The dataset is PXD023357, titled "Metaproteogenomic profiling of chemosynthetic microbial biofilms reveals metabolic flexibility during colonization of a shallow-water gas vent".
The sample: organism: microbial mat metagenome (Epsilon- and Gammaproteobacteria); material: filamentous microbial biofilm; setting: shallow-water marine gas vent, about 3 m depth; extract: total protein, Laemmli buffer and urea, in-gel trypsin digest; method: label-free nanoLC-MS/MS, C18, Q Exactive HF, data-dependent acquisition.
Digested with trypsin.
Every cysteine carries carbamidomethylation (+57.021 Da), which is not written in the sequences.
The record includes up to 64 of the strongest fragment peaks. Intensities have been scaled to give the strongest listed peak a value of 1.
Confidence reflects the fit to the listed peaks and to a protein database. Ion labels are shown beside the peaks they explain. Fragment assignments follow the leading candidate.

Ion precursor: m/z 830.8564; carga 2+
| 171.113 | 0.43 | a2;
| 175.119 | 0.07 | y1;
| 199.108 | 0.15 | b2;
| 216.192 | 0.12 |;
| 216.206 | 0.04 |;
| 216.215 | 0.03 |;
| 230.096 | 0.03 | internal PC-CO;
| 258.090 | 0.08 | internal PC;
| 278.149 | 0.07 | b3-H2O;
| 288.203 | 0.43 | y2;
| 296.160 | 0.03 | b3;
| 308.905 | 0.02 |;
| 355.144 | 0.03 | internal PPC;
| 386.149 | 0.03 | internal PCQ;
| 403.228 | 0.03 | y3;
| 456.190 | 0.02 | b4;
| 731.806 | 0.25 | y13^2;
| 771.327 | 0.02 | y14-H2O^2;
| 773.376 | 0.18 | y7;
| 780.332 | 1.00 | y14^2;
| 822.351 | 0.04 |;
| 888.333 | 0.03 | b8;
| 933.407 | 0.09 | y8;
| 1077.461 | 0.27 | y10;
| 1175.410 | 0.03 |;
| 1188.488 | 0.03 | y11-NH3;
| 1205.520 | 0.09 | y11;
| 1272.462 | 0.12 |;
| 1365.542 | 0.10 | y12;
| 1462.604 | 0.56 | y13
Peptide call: TPPCQGSCPSGEDIR - high
Modified residues: only the fixed ones; Molecular formula: C65H105N21O26S2; Share of listed intensity explained: 91%; Cleavages seen: 10 of 14; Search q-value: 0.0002; Measured neutral mass: 1659.698 Da; Order taken from the database: G6-S7, P9-E12